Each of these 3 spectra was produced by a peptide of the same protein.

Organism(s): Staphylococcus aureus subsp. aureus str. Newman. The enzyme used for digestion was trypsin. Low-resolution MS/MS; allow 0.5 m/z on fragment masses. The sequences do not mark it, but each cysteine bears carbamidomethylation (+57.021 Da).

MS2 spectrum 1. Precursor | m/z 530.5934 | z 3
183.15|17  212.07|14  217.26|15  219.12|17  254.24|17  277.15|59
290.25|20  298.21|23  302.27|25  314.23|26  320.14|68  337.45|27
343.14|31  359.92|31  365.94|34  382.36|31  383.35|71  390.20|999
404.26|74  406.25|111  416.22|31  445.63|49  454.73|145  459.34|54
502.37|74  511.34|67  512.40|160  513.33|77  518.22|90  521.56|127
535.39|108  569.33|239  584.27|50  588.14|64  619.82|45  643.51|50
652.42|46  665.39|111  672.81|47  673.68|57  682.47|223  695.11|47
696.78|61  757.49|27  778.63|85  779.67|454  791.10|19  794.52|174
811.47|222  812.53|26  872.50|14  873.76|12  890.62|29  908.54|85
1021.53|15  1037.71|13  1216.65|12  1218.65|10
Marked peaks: 383.35 y3 +NNK[Label:13C(6)15N(2)] | 569.33 y4 +W | 779.67 y6 +PL | 390.20 y6(2+) | 404.26 b4 | 535.39 b5 +M | 811.47 b7 +FE | 406.25 b7(2+) | 1021.53 b9 +PL | 511.34 b9(2+) | 794.52 b7-NH3 | 502.37 b9-H2O(2+) | 652.42 b11-H2O(2+) | 454.73 b8(2+) or y7(2+) | 665.39 b6-NH3 or y5-NH3 | 682.47 y5 or b6 | 908.54 b8 or y7 | 812.53 b7 isotope
Sequences that fit:
  FANAMFEPLWNNK[Label:13C(6)15N(2)] (almost certain, 99%)

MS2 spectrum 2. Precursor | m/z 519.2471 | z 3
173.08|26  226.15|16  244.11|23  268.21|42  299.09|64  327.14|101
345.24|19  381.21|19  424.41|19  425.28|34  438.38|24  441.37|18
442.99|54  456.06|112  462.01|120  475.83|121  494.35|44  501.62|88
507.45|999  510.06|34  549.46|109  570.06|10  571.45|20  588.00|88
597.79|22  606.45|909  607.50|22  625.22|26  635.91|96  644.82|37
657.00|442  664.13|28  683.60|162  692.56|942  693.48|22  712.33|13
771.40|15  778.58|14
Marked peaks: 268.21 y2 +LK[Label:13C(6)15N(2)] | 425.28 y6(2+) | 475.83 y7(2+) +T | 549.46 y8(2+) +F | 606.45 y9(2+) +N | 657.00 y10(2+) +T | 438.38 y10(3+) | 692.56 y11(2+) +A | 462.01 y11(3+) | 173.08 b2 +GD | 244.11 b3 +A | 644.82 b11(2+) | 683.60 y11-H2O(2+) | 456.06 y11-H2O(3+) | 327.14 b4-H2O | 635.91 b11-H2O(2+)
Sequences that fit:
  GDATNFTHWEELK[Label:13C(6)15N(2)] (almost certain, 99%)

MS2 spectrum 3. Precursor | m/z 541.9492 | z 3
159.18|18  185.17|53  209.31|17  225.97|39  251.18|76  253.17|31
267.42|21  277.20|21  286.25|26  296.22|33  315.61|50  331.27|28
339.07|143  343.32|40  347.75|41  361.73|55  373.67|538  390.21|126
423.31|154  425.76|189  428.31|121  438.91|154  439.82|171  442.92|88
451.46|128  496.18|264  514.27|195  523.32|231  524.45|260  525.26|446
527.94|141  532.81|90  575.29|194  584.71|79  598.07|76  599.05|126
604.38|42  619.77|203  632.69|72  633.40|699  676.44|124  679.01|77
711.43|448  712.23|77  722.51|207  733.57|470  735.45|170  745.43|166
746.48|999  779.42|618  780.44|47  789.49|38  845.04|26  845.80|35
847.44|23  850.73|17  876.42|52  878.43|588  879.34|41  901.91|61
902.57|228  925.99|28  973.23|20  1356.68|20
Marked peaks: 633.40 y5 | 746.48 y6 +I | 373.67 y6(2+) | 423.31 y7(2+) +V | 902.57 y8 +G | 525.26 y9(2+) +F | 599.05 y10(2+) +F | 711.43 y12(2+) +PQ | 428.31 b4 | 575.29 b5 +F | 722.51 b6 +F | 361.73 b6(2+) | 779.42 b7 +G | 390.21 b7(2+) | 878.43 b8 +V | 439.82 b8(2+) | 496.18 b9(2+) +I | 1356.68 b12 +SDY | 679.01 b12(2+) | 735.45 b13(2+) +L | 251.18 y2-NH3 | 442.92 y8-H2O(2+) | 185.17 b2-H2O | 780.44 b7 isotope | 879.34 b8 isotope
Sequences that fit:
  MAPQFFGVISDYLK[Label:13C(6)15N(2)] (almost certain, 99%)

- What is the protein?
  Glucose-6-phosphate 1-dehydrogenase (zwf, A0A0H3KGM7).

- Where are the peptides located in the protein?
  MAPQFFGVISDYLK (122-135), FANAMFEPLWNNK (197-209), GDATNFTHWEELK (433-445).

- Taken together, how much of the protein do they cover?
  40 of 494 residues; coverage 8%.